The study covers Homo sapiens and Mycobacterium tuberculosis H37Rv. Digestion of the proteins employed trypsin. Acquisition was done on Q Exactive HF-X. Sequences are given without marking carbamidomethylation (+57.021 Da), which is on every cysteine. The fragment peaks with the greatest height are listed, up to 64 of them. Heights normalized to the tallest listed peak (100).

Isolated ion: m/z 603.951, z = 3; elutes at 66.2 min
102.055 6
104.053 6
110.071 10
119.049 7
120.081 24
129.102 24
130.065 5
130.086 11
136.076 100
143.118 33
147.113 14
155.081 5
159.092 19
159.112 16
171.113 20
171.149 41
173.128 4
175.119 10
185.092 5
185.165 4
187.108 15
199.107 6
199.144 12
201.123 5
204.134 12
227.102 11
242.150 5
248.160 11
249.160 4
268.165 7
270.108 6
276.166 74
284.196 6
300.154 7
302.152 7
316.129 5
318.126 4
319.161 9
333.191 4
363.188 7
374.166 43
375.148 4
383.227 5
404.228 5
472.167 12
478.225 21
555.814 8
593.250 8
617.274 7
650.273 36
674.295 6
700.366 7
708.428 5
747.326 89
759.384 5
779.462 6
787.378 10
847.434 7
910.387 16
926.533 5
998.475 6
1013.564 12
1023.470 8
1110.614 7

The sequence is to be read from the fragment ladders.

The precursor sits at m/z 603.951 with charge 3+, so the neutral mass is 1808.831 Da.

y series, reading in from the C-terminus, initial value water plus a proton (19.018):
y1 175.119: +156.101 = R
y2 276.166: +101.047 = T
y4 478.225: +202.059 = tentatively A + M, or D + S, order unknown
y5 593.250: +115.025 = D
y6 650.273: +57.023 = G
y7 747.326: +97.053 = P
y8 910.387: +163.061 = Y
y9 1023.470: +113.083 = L/I
Whole peptide (MH+) minus the last y ion: 786.37 = a stretch that the mass alone does not identify

b series (read from the N-terminus; start 1.007, a proton):
b2 171.113: +170.106 = tentatively A + V, or G + L/I, order unknown
b3 300.154: +129.041 = E
b5 617.274: +317.120 = tentatively M + W, order unknown
b6 674.295: +57.021 = G
b7 787.378: +113.083 = L/I

What the steps support is [gap 170.106]E[gap 317.120]GLLYPGD[gap 202.059]TR; they leave the rest open. L is written for L/I.

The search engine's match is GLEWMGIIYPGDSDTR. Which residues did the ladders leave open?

170.106 = GL (calculated 170.106)
317.120 = WM (calculated 317.120)
202.059 = SD (calculated 202.059)
Peptide mass: 1808.840 Da (calculated).

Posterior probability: 99%
Interpreted peaks: 102.055 imm E; 104.053 imm M; 136.076 imm Y; 143.118 a2; 155.081 int. PG; 159.092 imm W; 171.113 b2; 175.119 y1; 270.108 int. PGD; 276.166 y2; 284.196 int. GII; 300.154 b3; 302.152 int. MGI; 316.129 int. EW; 318.126 int. WM; 374.166 y7++; 375.148 int. WMG; 472.167 int. PGDSD; 478.225 y4; 593.250 y5; 617.274 b5; 650.273 y6; 674.295 b6; 747.326 y7; 759.384 a7; 787.378 b7; 910.387 y8; 1023.470 y9